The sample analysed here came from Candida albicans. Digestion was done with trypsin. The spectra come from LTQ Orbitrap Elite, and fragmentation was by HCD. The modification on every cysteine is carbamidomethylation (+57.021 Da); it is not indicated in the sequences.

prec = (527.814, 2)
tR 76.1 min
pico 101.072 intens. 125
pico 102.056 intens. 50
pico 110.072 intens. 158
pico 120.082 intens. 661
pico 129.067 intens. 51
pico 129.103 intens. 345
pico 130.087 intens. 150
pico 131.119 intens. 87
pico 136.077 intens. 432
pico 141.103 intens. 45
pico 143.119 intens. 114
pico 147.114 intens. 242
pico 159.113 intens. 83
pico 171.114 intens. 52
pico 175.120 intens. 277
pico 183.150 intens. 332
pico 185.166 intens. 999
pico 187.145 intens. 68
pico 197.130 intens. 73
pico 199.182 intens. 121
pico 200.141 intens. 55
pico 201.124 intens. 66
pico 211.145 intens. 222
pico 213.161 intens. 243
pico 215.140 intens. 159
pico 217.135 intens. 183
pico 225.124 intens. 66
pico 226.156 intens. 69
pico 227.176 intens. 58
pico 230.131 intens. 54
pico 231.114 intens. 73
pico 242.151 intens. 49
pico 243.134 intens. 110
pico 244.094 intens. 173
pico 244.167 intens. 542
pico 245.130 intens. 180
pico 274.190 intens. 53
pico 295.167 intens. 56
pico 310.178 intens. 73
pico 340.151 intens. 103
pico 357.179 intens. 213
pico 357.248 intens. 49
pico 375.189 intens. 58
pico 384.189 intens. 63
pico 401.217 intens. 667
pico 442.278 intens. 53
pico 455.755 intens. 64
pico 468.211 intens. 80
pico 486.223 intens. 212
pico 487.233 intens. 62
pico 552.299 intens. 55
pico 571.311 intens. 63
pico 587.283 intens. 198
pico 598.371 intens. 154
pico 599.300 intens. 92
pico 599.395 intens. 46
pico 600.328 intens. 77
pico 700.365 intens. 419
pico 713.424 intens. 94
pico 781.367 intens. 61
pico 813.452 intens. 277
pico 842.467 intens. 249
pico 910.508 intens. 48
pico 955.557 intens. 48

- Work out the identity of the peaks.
  y1 +K = 147.114; y2 +P = 244.167; y3 +I = 357.248; y6 +LDQ = 713.424; y7 +E = 842.467; y8 +I = 955.557; b2 +VI = 213.161; y1-H2O = 129.103; y1-NH3 = 130.087; y2-H2O = 226.156; a2 = 185.166; LDQ internal = 357.179; ELDQ internal = 486.223; Q immonium = 101.072; E immonium = 102.056

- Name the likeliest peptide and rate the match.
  {"VIELDQIPK": "high"}

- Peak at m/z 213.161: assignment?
  Ion: b2. m/z: 213.161. Corresponds to the first 2 residues (VI), charge 1+.

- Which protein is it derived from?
  Glutaredoxin domain-containing protein (CAALFM_C702080WA, Q5AH29), residues 101 to 109.